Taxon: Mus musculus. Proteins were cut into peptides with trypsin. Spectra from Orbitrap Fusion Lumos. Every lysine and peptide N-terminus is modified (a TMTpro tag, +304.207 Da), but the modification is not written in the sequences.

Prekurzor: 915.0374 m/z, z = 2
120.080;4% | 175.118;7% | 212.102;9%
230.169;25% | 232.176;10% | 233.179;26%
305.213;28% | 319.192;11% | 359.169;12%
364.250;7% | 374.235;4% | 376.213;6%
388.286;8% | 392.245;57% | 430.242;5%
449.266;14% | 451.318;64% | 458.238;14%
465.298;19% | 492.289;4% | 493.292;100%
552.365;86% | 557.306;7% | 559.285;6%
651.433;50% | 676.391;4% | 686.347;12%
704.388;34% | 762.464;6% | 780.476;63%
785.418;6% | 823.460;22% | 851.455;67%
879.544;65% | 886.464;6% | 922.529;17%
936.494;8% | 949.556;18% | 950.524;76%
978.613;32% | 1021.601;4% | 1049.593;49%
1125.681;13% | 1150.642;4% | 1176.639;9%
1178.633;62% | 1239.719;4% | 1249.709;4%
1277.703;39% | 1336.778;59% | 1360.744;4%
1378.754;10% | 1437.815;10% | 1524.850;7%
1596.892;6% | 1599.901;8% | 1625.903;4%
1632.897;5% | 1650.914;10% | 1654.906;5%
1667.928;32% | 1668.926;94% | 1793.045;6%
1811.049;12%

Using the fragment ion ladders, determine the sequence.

The neutral mass of the precursor (m/z 915.0374, 2+) is 1828.060 Da.

We read the y series from the C-terminus, starting from water plus a proton (19.018):
y1 451.318: +432.300 = K(+304.21)
y2 552.365: +101.047 = T
y3 651.433: +99.068 = V
y4 780.476: +129.043 = E
y5 879.544: +99.068 = V
y6 978.613: +99.069 = V
y7 1125.681: +147.068 = F
y8 1239.719: +114.038 = N
y9 1336.778: +97.059 = P
y10 1437.815: +101.037 = T
Last y ion to MH+: 391.25 = S with the terminal +304.21

With a proton (1.007) as the starting point, the b ladder from the N-terminus reads:
b1 392.245: +391.238 = S with the terminal +304.21
b2 493.292: +101.047 = T
b4 704.388: +211.096 = a gap that may be N + P (this step gives no order)
b5 851.455: +147.067 = F
b6 950.524: +99.069 = V
b7 1049.593: +99.069 = V
b8 1178.633: +129.040 = E
b9 1277.703: +99.070 = V
b10 1378.754: +101.051 = T
The whole peptide (MH+ - H2O) lies 432.30 above the last b ion, matching K(+304.21)

The peptide STPNFVVEVTK is the match, with a theoretical mass of 1828.059 Da.

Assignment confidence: 99%
Peak identities: 451.318 = y1, 552.365 = y2, 651.433 = y3, 780.476 = y4, 879.544 = y5, 978.613 = y6, 1125.681 = y7, 1239.719 = y8, 1336.778 = y9, 1437.815 = y10, 392.245 = b1, 493.292 = b2, 704.388 = b4, 851.455 = b5, 950.524 = b6, 1049.593 = b7, 1178.633 = b8, 1277.703 = b9, 1378.754 = b10, 762.464 = y4-H2O, 1360.744 = b10-H2O, 364.250 = a1, 465.298 = a2, 676.391 = a4, 823.460 = a5, 922.529 = a6, 1021.601 = a7, 1150.642 = a8, 1249.709 = a9, 212.102 = int PN, 359.169 = int PNF, 458.238 = int PNFV, 557.306 = int PNFVV, 686.347 = int PNFVVE, 120.080 = imm. F, 305.213 = tag ion